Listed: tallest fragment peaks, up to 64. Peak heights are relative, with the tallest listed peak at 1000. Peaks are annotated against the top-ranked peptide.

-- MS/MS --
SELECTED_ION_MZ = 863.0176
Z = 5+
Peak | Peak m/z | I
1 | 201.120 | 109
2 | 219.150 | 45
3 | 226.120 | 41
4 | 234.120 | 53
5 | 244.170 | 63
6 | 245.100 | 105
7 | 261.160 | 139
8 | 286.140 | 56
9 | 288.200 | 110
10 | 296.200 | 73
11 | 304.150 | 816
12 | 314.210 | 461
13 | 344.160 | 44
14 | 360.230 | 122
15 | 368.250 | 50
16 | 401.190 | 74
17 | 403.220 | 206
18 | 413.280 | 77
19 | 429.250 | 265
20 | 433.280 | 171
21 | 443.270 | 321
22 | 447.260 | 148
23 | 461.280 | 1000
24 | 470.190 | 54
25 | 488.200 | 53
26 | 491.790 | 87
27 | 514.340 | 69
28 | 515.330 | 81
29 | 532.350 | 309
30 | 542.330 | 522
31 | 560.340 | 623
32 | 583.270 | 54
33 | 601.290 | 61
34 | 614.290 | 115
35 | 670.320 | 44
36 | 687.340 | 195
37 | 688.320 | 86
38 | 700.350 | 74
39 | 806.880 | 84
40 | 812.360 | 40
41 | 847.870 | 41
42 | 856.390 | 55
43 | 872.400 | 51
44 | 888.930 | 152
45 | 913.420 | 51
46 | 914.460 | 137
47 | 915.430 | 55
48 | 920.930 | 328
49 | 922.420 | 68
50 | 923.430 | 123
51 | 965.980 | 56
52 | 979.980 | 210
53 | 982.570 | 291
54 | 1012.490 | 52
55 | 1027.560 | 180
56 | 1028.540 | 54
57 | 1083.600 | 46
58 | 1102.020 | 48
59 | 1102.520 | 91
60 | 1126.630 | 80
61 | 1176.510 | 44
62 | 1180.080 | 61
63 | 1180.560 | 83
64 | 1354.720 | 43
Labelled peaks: {"y2-NH3": 201.120, "y16+++": 614.290, "b7": 670.320, "y14++": 806.880, "y15++": 872.400, "y16-CH4SO++": 888.930, "y16++": 920.930}
Interpretation: AFVTHGGANGVYEAIYHGIPM[+15.9949]VGIPMFGEQHDNIAHM[+15.9949]VAK
Chance of being right: 0.50
Close rivals: AFVTHGGANGVYEAIYHGIPM[+15.9949]VGIPM[+15.9949]FGEQHDNIAHMVAK (0.05)
Measured neutral mass: 4310.052 Da

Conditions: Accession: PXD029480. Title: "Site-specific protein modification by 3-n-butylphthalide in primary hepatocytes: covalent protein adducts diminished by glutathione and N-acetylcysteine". The sample was taken from Rattus norvegicus. The study compares the hepatotoxicity of 3-n-butylphthalide and its major metabolites in primary human and rat hepatocytes, and maps covalent protein adducts formed by the reactive metabolite 3-OH-NBP. It also tests whether glutathione or N-acetylcysteine reduces these adducts. The single deposited run appears to be a control sample from rat hepatocytes. Proteins were subjected to digestion with trypsin. Acquisition was done on Q Exactive HF-X.